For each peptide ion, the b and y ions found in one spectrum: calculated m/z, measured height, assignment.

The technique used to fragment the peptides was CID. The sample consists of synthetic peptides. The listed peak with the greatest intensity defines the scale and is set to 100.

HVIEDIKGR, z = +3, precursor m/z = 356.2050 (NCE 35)
- 237.1346/100% "b2"
- 594.2882/34% "b5"
- 350.2187/18% "b3"
- 232.1404/13% "y2"
- 415.7402/10% "y7++"
- 465.2744/8% "y8++"
- 360.2354/6% "y3"
- 294.6768/4% "y5++"
- 180.6213/2% "y3++"
- 479.2613/2% "b4"
- 175.1190/1% "y1"
- 297.6477/1% "b5++"

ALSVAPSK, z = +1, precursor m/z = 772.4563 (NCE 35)
- 331.1976/100% "y3"
- 402.2347/32% "y4"
- 588.3351/16% "y6"
- 501.3031/9% "y5"
- 442.2660/7% "b5"
- 626.3508/4% "b7"
- 234.1448/3% "y2"
- 371.2289/2% "b4"
- 539.3188/2% "b6"
- 701.4192/2% "y7"
- 272.1605/1% "b3"

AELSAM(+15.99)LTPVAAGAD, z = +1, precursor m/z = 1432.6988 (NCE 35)
- 600.2988/100% "y7"
- 1171.6028/95% "b12"
- 1299.6613/94% "b14"
- 1029.5286/56% "b10"
- 833.4073/51% "b8"
- 1100.5657/49% "b11"
- 1228.6241/29% "b13"
- 701.3464/26% "y8"
- 1032.5031/15% "y11"
- 961.4659/12% "y10"
- 814.4305/10% "y9"
- 1232.6191/10% "y13"
- 732.3597/7% "b7"
- 1119.5350/7% "y12"
- 930.4601/4% "b9"
- 619.2756/3% "b6"
- 503.2460/1% "y6"
- 1361.6617/1% "y14"